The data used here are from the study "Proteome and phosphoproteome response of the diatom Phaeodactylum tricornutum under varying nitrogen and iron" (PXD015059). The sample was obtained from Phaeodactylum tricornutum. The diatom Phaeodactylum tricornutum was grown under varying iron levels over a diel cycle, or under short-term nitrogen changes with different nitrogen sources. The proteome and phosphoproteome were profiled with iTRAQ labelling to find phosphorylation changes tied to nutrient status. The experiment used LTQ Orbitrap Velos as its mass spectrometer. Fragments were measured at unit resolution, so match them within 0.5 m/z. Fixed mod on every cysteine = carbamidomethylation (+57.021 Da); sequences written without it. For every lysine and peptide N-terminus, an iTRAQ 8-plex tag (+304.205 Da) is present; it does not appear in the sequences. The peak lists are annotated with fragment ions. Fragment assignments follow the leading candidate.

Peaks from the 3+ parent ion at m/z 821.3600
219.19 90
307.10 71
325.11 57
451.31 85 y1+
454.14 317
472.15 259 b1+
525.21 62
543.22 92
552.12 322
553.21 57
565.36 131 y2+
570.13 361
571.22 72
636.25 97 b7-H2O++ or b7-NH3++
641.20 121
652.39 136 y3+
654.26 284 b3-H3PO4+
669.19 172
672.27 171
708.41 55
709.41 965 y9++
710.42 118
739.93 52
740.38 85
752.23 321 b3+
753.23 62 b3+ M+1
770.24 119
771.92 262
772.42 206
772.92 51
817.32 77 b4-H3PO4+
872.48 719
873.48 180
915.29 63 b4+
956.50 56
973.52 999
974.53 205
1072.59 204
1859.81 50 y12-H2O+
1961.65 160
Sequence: S[Phospho]IS[Phospho]YELMNS[Phospho]QLSNK 50%; else S[Phospho]IS[Phospho]YELMNSQLS[Phospho]NK 20%; else S[Phospho]IS[Phospho]Y[Phospho]ELMNSQLSNK 15%; else S[Phospho]ISY[Phospho]ELMNS[Phospho]QLSNK 5%
Precursor neutral mass: 2461.058 Da